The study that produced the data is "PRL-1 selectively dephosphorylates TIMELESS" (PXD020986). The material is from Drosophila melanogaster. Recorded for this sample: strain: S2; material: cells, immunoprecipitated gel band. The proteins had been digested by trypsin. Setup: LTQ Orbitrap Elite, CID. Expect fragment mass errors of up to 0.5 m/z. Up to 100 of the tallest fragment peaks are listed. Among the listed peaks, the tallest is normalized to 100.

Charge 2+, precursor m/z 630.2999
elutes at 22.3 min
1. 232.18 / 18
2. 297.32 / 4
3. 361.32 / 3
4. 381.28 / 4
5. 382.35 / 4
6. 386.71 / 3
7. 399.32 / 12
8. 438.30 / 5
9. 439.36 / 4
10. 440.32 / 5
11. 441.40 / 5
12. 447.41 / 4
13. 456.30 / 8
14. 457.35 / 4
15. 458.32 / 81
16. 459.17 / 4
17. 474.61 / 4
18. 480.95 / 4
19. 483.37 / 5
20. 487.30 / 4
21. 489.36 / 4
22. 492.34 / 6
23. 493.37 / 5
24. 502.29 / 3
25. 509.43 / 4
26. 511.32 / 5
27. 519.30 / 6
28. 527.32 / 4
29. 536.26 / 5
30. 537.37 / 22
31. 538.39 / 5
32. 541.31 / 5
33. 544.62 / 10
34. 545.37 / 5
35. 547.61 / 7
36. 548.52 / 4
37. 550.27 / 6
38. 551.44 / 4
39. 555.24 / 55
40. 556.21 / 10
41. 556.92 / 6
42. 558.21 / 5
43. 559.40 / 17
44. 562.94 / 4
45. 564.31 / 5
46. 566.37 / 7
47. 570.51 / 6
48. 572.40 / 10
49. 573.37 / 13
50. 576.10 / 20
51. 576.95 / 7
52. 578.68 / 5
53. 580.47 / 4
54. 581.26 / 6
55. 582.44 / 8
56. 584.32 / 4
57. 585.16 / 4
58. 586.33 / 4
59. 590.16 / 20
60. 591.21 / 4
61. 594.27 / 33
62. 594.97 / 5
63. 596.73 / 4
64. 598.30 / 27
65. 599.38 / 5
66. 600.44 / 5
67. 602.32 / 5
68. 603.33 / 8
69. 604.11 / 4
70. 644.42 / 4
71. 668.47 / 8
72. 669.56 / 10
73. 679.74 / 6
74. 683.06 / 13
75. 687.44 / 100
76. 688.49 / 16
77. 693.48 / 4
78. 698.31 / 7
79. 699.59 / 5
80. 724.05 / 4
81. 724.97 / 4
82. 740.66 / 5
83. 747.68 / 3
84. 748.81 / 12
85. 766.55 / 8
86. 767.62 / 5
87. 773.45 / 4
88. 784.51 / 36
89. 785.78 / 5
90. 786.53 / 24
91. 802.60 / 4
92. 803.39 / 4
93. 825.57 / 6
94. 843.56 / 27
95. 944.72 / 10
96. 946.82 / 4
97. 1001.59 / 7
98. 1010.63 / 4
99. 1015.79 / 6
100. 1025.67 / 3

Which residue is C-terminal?
That is arginine (R).

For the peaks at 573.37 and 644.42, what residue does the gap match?
Gap of 71.05 observed, consistent with residue mass 71.04 for alanine (A).

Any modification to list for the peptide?
No, none.

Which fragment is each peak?
* 232.18 = y2
* 361.32 = y3
* 458.32 = y4
* 559.40 = y5
* 687.44 = y7
* 786.53 = y8
* 843.56 = y9
* 944.72 = y10
* 1001.59 = y11
* 573.37 = b8
* 644.42 = b9
* 440.32 = y4-H2O
* 598.30 = y6-H2O
* 399.32 = b6-H2O
* 456.30 = b7-H2O
* 784.51 = b11-H2O
* 1010.63 = b13-H2O
* 459.17 = y4 iso1
* 688.49 = y7 iso1

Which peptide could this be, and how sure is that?
GGGSGTGVAGTPEGR
Confidence: confident, 99%

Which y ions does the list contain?
y2, y3, y4, y5, y7, y8, y9, y10 and y11.

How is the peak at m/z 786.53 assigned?
Ion y8 is the peak at m/z 786.53: the last 8 residues (VAGTPEGR), charge 1+.

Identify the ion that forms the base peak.
You are looking at y7 at m/z 687.44, which corresponds to the last 7 residues (AGTPEGR), charge 1+.